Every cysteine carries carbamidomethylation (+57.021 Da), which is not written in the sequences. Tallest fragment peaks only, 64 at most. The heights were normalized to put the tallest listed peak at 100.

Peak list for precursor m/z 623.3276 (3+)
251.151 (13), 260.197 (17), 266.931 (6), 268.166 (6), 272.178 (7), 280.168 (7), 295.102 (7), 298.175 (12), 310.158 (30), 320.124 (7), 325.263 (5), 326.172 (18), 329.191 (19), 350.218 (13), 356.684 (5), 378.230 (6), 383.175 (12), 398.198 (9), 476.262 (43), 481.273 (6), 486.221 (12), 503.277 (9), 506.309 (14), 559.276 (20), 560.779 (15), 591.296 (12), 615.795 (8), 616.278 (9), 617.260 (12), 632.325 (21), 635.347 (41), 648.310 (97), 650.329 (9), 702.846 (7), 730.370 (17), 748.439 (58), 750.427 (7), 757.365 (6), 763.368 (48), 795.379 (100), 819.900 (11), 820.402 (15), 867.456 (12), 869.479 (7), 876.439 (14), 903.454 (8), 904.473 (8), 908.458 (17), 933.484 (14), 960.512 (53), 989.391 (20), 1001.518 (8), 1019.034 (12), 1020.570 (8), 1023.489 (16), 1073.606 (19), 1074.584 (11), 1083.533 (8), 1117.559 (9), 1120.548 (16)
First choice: IHVGVELPDIFGDFGPR
Estimated confidence: secure
Modified residues: none | Elemental formula: C87H130N22O24 | Mass error: -1.0 ppm | Explained intensity: 55% | Bonds covered: 12 of 16 | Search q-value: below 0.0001 | Observed mass: 1866.961 Da | Order not shown by the fragments: I1-H2, G4-V5, G15-R17
What each peak is: {"329.191": "y3", "476.262": "y4", "591.296": "y5", "648.310": "y6", "795.379": "y7", "398.198": "y7^2", "908.458": "y8", "1023.489": "y9", "1120.548": "y10", "560.779": "y10^2", "251.151": "b2", "350.218": "b3", "506.309": "b5", "635.347": "b6", "748.439": "b7", "960.512": "b9", "1073.606": "b10", "320.124": "FGD internal", "326.172": "LPD internal"}

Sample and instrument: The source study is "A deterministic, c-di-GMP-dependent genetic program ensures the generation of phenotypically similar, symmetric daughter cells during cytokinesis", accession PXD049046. The biological material was derived from Myxococcus xanthus. Sample details: material: cells; treatment: biotin 100 µM and cephalexin 35 µg/ml; time: 4 h; medium: 1% CTT liquid medium; extract: streptavidin enrichment of biotinylated proteins, on-bead tryptic digest. Proteolysis: trypsin. How were the spectra acquired? On Orbitrap Exploris 480, using HCD.